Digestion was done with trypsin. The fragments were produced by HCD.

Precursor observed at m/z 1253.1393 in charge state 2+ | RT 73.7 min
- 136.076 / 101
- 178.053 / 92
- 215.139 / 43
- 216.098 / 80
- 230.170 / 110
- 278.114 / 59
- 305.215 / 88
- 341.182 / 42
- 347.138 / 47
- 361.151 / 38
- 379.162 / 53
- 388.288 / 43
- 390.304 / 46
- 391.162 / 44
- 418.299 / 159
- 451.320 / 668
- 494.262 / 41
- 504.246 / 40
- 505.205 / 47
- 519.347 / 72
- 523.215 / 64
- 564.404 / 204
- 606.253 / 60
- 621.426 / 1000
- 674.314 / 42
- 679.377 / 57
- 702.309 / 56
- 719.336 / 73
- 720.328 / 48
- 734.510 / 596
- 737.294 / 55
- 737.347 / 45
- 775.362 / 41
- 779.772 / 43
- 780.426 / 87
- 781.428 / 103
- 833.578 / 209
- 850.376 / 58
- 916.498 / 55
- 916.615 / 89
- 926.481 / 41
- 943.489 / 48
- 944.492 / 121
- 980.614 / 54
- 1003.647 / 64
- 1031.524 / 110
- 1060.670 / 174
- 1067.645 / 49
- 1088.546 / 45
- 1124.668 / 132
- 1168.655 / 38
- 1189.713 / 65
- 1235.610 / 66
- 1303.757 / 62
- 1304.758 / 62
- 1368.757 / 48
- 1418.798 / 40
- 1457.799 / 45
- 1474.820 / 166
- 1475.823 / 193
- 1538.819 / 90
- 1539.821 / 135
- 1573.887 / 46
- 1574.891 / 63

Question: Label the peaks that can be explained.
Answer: y1 +K(tmtpro) at 451.32; y2 +L at 564.40; y3 +G at 621.43; y4 +L at 734.51; y5 +V at 833.58; y6 +M(ox) at 980.61; y7 +S at 1067.65; y8 +G at 1124.67; y12 at 1538.82; b2 +LT at 215.14; b7 at 737.35; y6-CH4SO at 916.62; y7-CH4SO at 1003.65; y8-CH4SO at 1060.67; y9-CH4SO at 1189.71; y10-CH4SO at 1303.76; y12-CH4SO at 1474.82; y13-CH4SO at 1573.89; y15-H2O++ at 926.48; b4-H2O at 341.18; b5-H2O at 504.25; b7-H2O at 719.34; b8-H2O at 850.38; internal NT at 216.10; internal YN at 278.11; internal NTM at 347.14; internal YNT-H2O at 361.15; internal YNT at 379.16; internal GSM(ox)V at 391.16; Y immonium at 136.08; whole tag at 305.22; y10-CH4SO iso1 at 1304.76; y12-CH4SO iso1 at 1475.82; y12 iso1 at 1539.82; y13-CH4SO iso1 at 1574.89

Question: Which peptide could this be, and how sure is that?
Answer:
  LTGSYNTMVGNNEGSM(ox)VLGLK(tmtpro), 99%

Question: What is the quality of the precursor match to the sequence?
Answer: Referenced to the computed m/z of 1253.1361, the error is +2.6 ppm.

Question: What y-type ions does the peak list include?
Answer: y1, y2, y3, y4, y5, y6, y7, y8 and y12.